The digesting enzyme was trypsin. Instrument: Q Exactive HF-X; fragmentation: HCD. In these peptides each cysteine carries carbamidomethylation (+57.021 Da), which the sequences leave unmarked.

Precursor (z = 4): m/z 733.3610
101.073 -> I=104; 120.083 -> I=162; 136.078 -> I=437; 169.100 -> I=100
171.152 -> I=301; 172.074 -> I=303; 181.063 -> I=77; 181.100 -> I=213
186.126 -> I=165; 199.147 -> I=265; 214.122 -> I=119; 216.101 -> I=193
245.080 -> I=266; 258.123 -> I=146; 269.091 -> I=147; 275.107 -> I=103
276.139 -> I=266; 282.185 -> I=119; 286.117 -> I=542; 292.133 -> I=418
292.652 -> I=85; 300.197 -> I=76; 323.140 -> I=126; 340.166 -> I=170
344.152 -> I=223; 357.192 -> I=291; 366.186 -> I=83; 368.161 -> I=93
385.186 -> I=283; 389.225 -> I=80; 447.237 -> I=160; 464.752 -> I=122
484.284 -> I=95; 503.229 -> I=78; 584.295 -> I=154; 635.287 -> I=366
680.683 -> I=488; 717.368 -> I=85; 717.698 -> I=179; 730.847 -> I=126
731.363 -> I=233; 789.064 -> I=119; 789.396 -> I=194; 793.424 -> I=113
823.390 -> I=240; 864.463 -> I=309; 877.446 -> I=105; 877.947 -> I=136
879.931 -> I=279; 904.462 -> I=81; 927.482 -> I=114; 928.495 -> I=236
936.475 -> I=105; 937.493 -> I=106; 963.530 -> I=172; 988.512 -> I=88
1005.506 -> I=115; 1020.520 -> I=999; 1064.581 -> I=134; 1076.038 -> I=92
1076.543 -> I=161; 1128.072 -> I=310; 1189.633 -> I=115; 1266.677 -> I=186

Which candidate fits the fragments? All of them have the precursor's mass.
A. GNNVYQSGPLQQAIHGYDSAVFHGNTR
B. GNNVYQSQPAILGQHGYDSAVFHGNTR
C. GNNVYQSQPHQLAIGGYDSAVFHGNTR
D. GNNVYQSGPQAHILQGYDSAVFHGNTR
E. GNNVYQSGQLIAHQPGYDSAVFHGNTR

GNNVYQSQPAILGQHGYDSAVFHGNTR, labeled B. Match counts for b and y ions: 11 for A, 16 for B, 12 for C, 10 for D and 10 for E.

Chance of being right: 90%
Assignments:
m/z 101.073: immonium Q
m/z 120.083: immonium F
m/z 136.078: immonium Y
m/z 169.100: int. PA
m/z 172.074: b2
m/z 186.126: int. NV-CO
m/z 214.122: int. NV
m/z 216.101: int. QS
m/z 258.123: a3
m/z 269.091: b3-NH3
m/z 282.185: int. PAI
m/z 286.117: b3
m/z 292.133: int. YQ
m/z 292.652: y5 2+
m/z 357.192: a4
m/z 366.186: y6 2+
m/z 368.161: b4-NH3
m/z 385.186: b4
m/z 447.237: y4
m/z 584.295: y5
m/z 680.683: y19 3+
m/z 730.847: y13 2+
m/z 731.363: y6
m/z 823.390: y15 2+
m/z 879.931: y16 2+
m/z 936.475: y17 2+
m/z 988.512: y9
m/z 1020.520: y19 2+
m/z 1076.038: y20-NH3 2+
m/z 1076.543: y20-NH3 2+ M+1
m/z 1128.072: y21 2+